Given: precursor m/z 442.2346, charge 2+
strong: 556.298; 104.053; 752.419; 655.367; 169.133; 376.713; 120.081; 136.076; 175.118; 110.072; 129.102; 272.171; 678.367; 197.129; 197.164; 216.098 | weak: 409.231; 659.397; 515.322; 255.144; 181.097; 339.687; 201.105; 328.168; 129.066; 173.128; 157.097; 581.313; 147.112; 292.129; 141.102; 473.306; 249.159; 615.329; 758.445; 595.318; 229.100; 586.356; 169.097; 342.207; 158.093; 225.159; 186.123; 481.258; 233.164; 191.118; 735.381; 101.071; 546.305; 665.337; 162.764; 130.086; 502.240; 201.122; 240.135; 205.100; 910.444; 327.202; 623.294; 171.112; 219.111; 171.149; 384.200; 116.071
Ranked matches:
1. MPVFHPR (firm)
PTMs: none
Molecular formula: C41H62N12O8S
Bonds covered: 6 of 6
Taxon: Homo sapiens
Observed mass: 882.455 Da
Peptide ends: one end was not made by the enzyme
Residues the ladder does not order: none
Peaks accounted for: 104.053 = immonium M, 110.072 = immonium H, 120.081 = immonium F, 158.093 = y1-NH3, 169.133 = int. PV-CO, 175.118 = y1, 197.129 = int. PV, 201.105 = a2, 229.100 = b2, 255.144 = y2-NH3, 272.171 = y2, 328.168 = b3, 376.713 = y6++, 384.200 = int. VFH, 409.231 = y3, 481.258 = int. PVFH, 556.298 = y4, 655.367 = y5, 752.419 = y6

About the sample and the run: The sample was taken from Homo sapiens. Sample details: treatment: untreated. The digesting enzyme was trypsin. Tandem mass spectra were obtained on Orbitrap Exploris 240 by means of HCD fragmentation.